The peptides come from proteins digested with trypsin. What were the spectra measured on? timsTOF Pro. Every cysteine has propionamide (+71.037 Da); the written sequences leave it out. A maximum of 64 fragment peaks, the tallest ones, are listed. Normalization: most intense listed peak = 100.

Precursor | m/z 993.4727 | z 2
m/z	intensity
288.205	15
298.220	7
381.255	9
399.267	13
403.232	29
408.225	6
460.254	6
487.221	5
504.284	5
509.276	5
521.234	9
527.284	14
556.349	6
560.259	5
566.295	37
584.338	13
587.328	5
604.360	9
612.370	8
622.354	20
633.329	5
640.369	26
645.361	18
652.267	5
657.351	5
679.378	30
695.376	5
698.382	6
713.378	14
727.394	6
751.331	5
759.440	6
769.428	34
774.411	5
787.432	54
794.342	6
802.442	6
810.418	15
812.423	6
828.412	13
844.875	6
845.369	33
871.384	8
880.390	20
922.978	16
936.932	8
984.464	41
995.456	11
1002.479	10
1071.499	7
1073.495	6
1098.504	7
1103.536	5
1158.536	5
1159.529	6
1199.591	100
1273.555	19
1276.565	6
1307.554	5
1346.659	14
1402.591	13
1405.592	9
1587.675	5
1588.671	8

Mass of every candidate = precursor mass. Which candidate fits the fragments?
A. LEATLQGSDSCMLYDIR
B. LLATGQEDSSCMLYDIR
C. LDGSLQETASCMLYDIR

Best fit: B

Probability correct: 99%
Ions assigned:
y7: 984.464
y4: 566.295
y5: 679.378
y3: 403.232
y15++: 880.390
y10: 1273.555
y2: 288.205
y6: 810.418
b7: 713.378
b6: 584.338
b4: 399.267
b8: 828.412
y11: 1402.591
b10: 1002.479
b4-H2O: 381.255
y13 isotope: 1588.671
y15-H2O++: 871.384
y16++: 936.932
y8: 1071.499
y14++: 844.875
a6: 556.349
y13++: 794.342
y9: 1158.536
b7-H2O: 695.376
y13: 1587.675
b12: 1307.554
Further peaks fit a co-eluting peptide: AAPSVTLFPPSSEELQANK/2 at m/z 993.51, with y4 460.254, b6 527.284, b7 640.369, b8 787.432, y11 1199.591, y12 1346.659